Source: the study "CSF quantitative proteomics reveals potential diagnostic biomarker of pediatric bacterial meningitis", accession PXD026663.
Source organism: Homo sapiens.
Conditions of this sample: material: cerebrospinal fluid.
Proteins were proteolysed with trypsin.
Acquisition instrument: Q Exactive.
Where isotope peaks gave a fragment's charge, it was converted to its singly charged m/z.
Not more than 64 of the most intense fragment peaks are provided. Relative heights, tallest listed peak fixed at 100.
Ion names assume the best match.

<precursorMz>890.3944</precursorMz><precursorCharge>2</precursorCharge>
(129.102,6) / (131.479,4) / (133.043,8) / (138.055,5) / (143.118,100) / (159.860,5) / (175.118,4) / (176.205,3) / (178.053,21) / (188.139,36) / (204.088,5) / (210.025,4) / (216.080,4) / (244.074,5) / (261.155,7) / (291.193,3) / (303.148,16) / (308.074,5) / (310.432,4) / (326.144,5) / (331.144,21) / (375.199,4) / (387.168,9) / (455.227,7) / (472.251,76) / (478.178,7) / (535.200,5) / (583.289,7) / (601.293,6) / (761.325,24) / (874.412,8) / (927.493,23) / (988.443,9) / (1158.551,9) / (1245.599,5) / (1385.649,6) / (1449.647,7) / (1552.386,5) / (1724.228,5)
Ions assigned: y(2) +NK at 261.155; y(3) +N at 375.199; y(4) +P at 472.251; y(5) +E at 601.293; y(6) +C(+57.02) at 761.325; y(7) +L at 874.412; y(8) +N at 988.443; y(10) +GL at 1158.551; y(11) +S at 1245.599; y(13) +M(+15.99)G at 1449.647; b(2) +(+57.02)-LC(+57.02) at 331.144; b(3) +M(+15.99) at 478.178; b(4) +G at 535.200; y(1)-H2O at 129.102; y(4)-NH3 at 455.227; y(5)-H2O at 583.289; y(13)-CH4SO at 1385.649; a(1) at 143.118; a(2) at 303.148; C(+57.02)M(+15.99) internal at 308.074; PNN internal at 326.144; C(cam) immonium at 133.043
Ranking:
- (+57.02)-LC(+57.02)M(+15.99)GSGLNLC(+57.02)EPNNK: 0.90
Modified residues: carbamidomethylation on the N-terminus, carbamidomethylation on C2, oxidation on M3 and carbamidomethylation on C10
Monoisotopic mass: 1778.7750 Da
Error: -0.4 ppm
Share of listed intensity explained: 71%
Bonds covered: 11 of 14
Protein: Serotransferrin (TF, P02787)
Species: Homo sapiens
Precursor neutral mass: 1778.774 Da
Residues the ladder does not order: L1-C2, G6-L7, N14-K15